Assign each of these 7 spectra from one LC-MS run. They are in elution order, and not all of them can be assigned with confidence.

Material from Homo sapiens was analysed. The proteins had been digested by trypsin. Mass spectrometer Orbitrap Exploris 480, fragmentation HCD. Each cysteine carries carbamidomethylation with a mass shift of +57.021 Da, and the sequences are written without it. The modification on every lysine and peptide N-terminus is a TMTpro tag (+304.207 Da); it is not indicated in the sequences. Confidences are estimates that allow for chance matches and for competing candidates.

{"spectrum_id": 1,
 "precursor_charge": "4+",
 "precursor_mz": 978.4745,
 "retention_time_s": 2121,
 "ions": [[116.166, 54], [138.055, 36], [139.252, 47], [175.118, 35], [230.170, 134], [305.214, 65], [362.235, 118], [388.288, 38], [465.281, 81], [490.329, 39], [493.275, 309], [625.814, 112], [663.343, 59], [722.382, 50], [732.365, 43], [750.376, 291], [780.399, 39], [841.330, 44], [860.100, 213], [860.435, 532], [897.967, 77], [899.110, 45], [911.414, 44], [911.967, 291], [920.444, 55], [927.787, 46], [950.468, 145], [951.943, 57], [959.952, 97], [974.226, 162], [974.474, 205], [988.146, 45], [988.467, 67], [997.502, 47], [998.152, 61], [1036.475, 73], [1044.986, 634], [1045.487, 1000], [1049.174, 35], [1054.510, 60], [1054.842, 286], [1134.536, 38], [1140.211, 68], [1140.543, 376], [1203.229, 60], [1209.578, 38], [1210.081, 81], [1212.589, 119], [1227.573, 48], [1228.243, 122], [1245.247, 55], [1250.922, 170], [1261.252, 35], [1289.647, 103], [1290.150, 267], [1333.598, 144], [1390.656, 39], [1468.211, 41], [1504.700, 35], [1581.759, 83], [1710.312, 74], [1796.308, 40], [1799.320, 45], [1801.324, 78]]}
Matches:
- GMP[+15.9949]GSP[+15.9949]GGPGSDGKP[+15.9949]GPP[+15.9949]GSQGESGRP[+15.9949]GPP[+15.9949]GPSGPR	35%
Fragment annotation: {"175.118": "y1", "780.399": "y8", "950.468": "y10", "625.814": "y13^2+", "959.952": "y20^2+", "988.467": "y21^2+", "1044.986": "y22^2+", "1289.647": "y24^2+", "860.100": "y24^3+", "1054.510": "y31^3+", "1140.211": "y34^3+", "362.235": "b1", "493.275": "b2", "663.343": "b4", "750.376": "b5", "920.444": "b7", "1333.598": "b12", "911.967": "b14^2+", "1036.475": "y22-17^2+", "732.365": "b5-18", "465.281": "a2", "722.382": "a5", "974.226": "precursor-17^4+", "490.329": "int(GK)", "305.214": "whole tag", "860.435": "y24^3+ iso1", "974.474": "precursor-17^4+ iso1", "1045.487": "y22^2+ iso1", "1290.150": "y24^2+ iso1"}

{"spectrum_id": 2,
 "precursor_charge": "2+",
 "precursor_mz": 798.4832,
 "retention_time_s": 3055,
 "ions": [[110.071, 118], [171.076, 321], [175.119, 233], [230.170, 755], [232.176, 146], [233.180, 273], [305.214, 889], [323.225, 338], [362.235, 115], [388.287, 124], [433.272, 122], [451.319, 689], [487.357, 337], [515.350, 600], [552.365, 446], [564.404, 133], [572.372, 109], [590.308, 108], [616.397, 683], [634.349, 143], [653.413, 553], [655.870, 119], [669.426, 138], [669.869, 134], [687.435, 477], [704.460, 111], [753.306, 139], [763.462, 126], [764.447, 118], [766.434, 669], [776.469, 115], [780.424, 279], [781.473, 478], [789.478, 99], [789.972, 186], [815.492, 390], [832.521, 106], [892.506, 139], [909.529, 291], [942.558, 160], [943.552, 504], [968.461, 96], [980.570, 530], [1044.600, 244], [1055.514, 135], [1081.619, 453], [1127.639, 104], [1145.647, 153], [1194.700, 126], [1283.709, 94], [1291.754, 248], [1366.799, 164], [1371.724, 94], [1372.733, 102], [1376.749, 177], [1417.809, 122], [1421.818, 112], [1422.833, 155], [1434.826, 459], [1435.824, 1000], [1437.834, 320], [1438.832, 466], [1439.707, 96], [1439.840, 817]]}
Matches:
- PLTAQQTTK	99%
Modifications: only the fixed ones; Explained intensity: 48%; Protein's organism: Homo sapiens
Fragment annotation: {"451.319": "y1", "552.365": "y2", "653.413": "y3", "781.473": "y4", "909.529": "y5", "980.570": "y6", "1081.619": "y7", "1194.700": "y8", "515.350": "b2", "616.397": "b3", "687.435": "b4", "815.492": "b5", "943.552": "b6", "1044.600": "b7", "1145.647": "b8", "763.462": "y4-18", "764.447": "y4-17", "892.506": "y5-17", "669.426": "b4-18", "1127.639": "b8-18", "487.357": "a2", "789.478": "precursor-18^2+", "789.972": "precursor-17^2+", "305.214": "whole tag"}

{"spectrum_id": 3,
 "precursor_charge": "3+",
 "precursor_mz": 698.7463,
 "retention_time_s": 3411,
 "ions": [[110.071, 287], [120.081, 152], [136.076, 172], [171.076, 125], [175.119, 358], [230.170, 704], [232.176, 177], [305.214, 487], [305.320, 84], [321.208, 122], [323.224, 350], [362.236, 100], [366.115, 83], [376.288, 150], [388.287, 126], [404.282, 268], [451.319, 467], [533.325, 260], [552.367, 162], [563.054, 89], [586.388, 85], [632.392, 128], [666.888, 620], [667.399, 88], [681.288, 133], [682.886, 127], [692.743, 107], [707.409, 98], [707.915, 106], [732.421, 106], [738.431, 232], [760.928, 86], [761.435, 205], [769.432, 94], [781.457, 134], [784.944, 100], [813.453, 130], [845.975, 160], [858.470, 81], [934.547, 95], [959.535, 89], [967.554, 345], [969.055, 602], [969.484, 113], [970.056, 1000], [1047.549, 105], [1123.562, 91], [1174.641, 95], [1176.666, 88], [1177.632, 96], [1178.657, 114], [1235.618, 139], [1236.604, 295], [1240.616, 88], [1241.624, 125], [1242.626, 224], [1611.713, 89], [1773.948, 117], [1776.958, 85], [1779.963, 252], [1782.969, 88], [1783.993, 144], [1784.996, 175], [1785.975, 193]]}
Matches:
- VQ[+0.9840]VEYKGETK	99%
Modifications: deamidation on Q2; Explained intensity: 27%
Fragment annotation: {"451.319": "y1", "552.367": "y2", "738.431": "y4", "667.399": "y6^2+", "781.457": "y8^2+", "845.975": "y9^2+", "404.282": "b1", "533.325": "b2", "632.392": "b3", "761.435": "b4", "707.409": "b7^2+", "813.453": "b9-18^2+", "376.288": "a1", "692.743": "precursor-18^3+", "136.076": "immonium Y", "305.214": "whole tag", "707.915": "b7^2+ iso1"}

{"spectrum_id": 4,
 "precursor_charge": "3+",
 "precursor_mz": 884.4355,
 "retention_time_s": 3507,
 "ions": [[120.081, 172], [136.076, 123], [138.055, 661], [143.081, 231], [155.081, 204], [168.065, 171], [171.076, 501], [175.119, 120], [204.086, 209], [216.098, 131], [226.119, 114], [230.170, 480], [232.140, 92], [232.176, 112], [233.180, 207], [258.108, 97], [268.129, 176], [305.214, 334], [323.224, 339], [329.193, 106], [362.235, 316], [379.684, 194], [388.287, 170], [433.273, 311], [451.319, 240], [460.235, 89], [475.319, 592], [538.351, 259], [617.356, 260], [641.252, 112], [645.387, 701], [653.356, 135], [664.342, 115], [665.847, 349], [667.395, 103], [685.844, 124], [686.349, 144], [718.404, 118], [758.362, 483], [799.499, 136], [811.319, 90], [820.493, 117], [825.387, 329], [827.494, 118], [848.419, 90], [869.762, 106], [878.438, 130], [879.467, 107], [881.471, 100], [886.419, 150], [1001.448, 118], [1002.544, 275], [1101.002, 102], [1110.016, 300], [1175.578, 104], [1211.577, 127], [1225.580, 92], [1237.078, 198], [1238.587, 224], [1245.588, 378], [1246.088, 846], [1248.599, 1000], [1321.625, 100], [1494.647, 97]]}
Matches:
- QFTSSTSYN[+0.9840]RGDSTFESK	50%
Fragment annotation: {"451.319": "y1", "538.351": "y2", "667.395": "y3", "1002.544": "y6", "665.847": "y9^2+", "848.419": "y12^2+", "1110.016": "y17^2+", "433.273": "b1", "1321.625": "b9", "825.387": "b12^2+", "1101.002": "b17^2+", "878.438": "precursor-18^3+", "120.081": "immonium F", "136.076": "immonium Y", "305.214": "whole tag"}

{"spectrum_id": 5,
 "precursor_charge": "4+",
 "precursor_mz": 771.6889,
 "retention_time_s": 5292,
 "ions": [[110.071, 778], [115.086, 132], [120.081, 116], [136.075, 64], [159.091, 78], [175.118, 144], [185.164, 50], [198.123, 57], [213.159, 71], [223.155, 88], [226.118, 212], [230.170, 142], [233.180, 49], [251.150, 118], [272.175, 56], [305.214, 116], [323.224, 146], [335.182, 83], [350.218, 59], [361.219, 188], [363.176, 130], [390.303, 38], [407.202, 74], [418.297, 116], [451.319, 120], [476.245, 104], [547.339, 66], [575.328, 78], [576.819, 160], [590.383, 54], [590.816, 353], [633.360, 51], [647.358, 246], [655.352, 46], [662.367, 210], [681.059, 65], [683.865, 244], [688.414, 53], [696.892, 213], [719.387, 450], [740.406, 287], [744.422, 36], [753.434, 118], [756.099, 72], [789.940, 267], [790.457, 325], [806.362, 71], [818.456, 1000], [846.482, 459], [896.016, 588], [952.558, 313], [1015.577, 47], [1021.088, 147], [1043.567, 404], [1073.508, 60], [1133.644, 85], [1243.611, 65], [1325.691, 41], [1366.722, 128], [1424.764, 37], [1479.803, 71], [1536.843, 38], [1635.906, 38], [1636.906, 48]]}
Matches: no confident match

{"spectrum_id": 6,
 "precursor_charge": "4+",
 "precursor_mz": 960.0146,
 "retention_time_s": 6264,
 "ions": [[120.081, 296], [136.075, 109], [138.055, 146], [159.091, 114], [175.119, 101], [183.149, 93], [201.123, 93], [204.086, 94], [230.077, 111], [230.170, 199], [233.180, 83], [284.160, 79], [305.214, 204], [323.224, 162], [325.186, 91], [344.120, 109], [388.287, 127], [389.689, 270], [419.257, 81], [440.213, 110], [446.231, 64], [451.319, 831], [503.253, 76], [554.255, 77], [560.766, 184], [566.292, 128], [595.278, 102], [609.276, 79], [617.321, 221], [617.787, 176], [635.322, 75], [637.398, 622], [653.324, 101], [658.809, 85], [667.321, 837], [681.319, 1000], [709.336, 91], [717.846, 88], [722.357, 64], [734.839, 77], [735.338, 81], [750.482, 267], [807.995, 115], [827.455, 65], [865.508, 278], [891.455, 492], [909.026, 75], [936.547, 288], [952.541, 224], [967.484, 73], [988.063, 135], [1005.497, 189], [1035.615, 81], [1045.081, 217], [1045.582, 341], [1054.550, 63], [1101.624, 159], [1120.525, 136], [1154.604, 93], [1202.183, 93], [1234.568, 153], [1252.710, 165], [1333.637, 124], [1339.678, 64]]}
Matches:
- NM[+15.9949]DPLNDNVTSLLNASSDKFVADLWK selected as M+1	99%
Modifications: oxidation on M2; Explained intensity: 65%; Protein's organism: Homo sapiens
Fragment annotation: {"451.319": "y1", "637.398": "y2", "750.482": "y3", "865.508": "y4", "936.547": "y5", "1035.615": "y6", "807.995": "y8^2+", "909.026": "y10^2+", "952.541": "y11^2+", "988.063": "y12^2+", "1045.081": "y13^2+", "1101.624": "y14^2+", "419.257": "b1", "566.292": "b2", "681.319": "b3", "891.455": "b5", "1005.497": "b6", "1120.525": "b7", "1234.568": "b8", "1333.637": "b9", "617.321": "b3-64", "827.455": "b5-64", "653.324": "a3", "201.123": "int(VT)", "230.077": "int(ND)", "325.186": "int(PLN)", "344.120": "int(NDN)", "440.213": "int(DPLN)", "554.255": "int(PLNDN)", "120.081": "immonium F", "159.091": "immonium W", "305.214": "whole tag", "1045.582": "y13^2+ iso1"}

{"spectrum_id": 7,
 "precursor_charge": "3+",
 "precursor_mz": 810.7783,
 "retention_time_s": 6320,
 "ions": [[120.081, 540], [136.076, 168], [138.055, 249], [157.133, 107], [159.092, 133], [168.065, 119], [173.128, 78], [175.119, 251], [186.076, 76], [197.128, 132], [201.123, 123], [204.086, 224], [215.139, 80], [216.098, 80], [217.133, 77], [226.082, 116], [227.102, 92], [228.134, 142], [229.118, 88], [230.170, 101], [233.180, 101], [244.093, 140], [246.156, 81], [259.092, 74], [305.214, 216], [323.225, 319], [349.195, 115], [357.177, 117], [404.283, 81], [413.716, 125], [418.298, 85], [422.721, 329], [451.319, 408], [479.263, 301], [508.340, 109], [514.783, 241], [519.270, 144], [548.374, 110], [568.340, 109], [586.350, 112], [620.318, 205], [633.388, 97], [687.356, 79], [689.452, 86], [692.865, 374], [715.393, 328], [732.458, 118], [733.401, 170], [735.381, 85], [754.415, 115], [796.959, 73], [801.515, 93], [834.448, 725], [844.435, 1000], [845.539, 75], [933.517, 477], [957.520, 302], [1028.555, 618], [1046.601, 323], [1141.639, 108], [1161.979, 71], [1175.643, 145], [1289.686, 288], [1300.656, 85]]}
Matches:
- PPSEELALNELVTLTCLAR	99%
Modifications: only the fixed ones; Explained intensity: 54%
Fragment annotation: {"175.119": "y1", "246.156": "y2", "519.270": "y4", "620.318": "y5", "733.401": "y6", "834.448": "y7", "933.517": "y8", "1046.601": "y9", "1175.643": "y10", "1289.686": "y11", "586.350": "b3", "715.393": "b4", "844.435": "b5", "957.520": "b6", "1028.555": "b7", "1141.639": "b8", "568.340": "b3-18", "173.128": "int(VT-28)", "197.128": "int(TL-18)", "201.123": "int(VT)", "215.139": "int(TL)", "216.098": "int(NE-28)", "226.082": "int(NE-18)", "228.134": "int(LN)", "244.093": "int(NE)", "259.092": "int(EE)", "357.177": "int(LNE)", "305.214": "whole tag"}